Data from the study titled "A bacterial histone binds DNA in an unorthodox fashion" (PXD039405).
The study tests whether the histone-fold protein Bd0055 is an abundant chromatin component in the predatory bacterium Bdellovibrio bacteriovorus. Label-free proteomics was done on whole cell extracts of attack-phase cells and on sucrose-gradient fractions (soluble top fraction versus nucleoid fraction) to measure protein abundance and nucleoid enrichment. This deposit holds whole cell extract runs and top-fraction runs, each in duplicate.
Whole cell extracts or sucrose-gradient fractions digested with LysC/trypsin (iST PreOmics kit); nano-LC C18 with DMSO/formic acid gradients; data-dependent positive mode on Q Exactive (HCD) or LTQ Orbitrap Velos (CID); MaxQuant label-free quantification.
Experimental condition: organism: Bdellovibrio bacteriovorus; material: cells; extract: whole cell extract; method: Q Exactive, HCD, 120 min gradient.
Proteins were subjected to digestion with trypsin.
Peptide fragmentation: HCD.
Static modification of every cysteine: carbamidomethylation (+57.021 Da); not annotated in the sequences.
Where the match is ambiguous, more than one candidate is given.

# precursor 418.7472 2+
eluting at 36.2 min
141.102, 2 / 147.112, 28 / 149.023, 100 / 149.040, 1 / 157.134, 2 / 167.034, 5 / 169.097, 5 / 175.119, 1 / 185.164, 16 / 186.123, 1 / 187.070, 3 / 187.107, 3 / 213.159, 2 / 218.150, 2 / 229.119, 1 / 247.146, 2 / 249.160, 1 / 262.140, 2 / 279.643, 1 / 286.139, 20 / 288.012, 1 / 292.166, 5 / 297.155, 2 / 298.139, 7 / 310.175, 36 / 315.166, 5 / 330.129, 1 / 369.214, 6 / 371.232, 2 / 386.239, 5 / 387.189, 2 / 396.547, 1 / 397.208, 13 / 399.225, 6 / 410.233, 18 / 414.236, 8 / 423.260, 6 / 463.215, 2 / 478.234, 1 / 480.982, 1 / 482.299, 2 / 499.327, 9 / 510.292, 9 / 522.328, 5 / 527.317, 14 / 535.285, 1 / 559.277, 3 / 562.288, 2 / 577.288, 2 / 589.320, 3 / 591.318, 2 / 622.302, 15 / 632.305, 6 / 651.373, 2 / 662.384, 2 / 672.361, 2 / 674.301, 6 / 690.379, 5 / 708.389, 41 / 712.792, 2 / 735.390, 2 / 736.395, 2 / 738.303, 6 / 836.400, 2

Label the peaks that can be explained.
147.112 = y1+ | 169.097 = b2-NH3+ | 185.164 = internal-VI-CO | 186.123 = b2+ | 187.070 = internal-GE | 213.159 = internal-VI | 229.119 = internal-EV | 286.139 = internal-GEV | 292.166 = y2-H2O+ | 297.155 = b3-H2O+ | 298.139 = b3-NH3+ | 310.175 = y2+ | 315.166 = b3+ | 386.239 = a4+ | 397.208 = b4-NH3+ | 399.225 = internal-GEVI | 410.233 = parent-NH3++ | 414.236 = b4+ | 423.260 = y3+ | 499.327 = a5+ | 510.292 = b5-NH3+ | 522.328 = y4+ | 527.317 = b5+ | 651.373 = y5+ | 662.384 = a6+ | 690.379 = b6+ | 708.389 = y6+

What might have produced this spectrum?
1. KGEVIYK, confident

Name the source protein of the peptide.
Cyclic nucleotide-binding domain-containing protein (AZI85_06745, A0A150WGA6, Bdellovibrio bacteriovorus), residues 8 to 14; number of other genes with the same peptide: 2.

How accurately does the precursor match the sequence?
The m/z calculates to 418.7475, so the error is -0.6 ppm.

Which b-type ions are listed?
b2, b3, b4, b5 and b6.